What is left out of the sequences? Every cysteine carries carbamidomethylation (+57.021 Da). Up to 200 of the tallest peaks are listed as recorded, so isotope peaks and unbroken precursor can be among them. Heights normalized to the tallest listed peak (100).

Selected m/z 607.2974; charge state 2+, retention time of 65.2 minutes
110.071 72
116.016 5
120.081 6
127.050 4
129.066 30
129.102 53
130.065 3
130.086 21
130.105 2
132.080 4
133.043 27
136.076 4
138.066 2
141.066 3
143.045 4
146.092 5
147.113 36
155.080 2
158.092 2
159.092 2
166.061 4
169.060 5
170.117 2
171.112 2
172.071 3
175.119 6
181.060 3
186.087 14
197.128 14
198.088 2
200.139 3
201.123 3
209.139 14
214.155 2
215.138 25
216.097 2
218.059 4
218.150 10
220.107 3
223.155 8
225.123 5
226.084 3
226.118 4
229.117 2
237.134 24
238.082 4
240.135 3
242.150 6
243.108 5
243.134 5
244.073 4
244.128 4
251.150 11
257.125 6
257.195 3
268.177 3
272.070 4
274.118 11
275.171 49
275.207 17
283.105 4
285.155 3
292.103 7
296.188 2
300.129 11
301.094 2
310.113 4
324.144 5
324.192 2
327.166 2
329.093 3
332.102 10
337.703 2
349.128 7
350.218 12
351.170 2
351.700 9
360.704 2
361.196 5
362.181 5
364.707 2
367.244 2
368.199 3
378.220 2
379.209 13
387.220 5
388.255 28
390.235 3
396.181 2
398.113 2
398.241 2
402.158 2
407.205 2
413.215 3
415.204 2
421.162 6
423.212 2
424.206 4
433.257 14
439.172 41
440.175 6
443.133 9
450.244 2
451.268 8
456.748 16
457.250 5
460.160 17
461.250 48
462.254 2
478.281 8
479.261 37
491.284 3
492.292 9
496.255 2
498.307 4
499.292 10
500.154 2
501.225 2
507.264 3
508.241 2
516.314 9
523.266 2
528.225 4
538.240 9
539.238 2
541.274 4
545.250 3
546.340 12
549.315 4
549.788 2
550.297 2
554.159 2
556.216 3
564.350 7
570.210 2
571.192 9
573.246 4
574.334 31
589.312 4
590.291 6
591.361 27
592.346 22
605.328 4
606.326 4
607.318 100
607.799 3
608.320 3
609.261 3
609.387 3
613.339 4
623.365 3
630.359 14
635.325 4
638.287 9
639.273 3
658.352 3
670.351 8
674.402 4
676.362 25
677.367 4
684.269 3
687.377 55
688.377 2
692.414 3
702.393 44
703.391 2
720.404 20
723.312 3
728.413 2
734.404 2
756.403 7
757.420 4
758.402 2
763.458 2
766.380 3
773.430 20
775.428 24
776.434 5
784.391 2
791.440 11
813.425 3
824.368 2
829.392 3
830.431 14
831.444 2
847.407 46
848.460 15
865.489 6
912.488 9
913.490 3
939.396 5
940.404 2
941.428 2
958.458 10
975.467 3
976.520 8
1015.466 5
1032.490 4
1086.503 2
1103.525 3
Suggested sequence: DWHVANTDKK
How sure: near certain
PTMs: none
Formula: C53H80N16O17
Cleavages seen: 9 of 9
Species: Mus musculus
Annotation:
H immonium: 110.071
y1-H2O: 129.102
y1-NH3: 130.086
y1-H2O iso1: 130.105
y1: 147.113
W immonium: 159.092
y2-H2O: 257.195
a2: 274.118
y2: 275.207
internal VAN: 285.155
y3: 390.235
internal ANTD: 402.158
b3-H2O: 421.162
internal WHV: 423.212
b3: 439.172
b3 iso1: 440.175
y8++: 456.748
y8++ iso1: 457.250
y4: 491.284
b4: 538.240
y9-NH3++: 541.274
y9++: 549.788
y5: 605.328
y6-H2O: 658.352
y6: 676.362
y6 iso1: 677.367
y7-H2O: 757.420
y7-NH3: 758.402
y7: 775.428
y7 iso1: 776.434
b7: 824.368
y8: 912.488
y8 iso1: 913.490
b8: 939.396
b8 iso1: 940.404

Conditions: This one is from Mus musculus. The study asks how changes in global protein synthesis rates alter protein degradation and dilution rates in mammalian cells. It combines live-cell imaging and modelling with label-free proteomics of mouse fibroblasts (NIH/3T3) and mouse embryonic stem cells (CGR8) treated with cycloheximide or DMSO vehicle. Proteolytic enzyme: trypsin. Spectra were acquired by HCD fragmentation; the instrument was Orbitrap Exploris 480.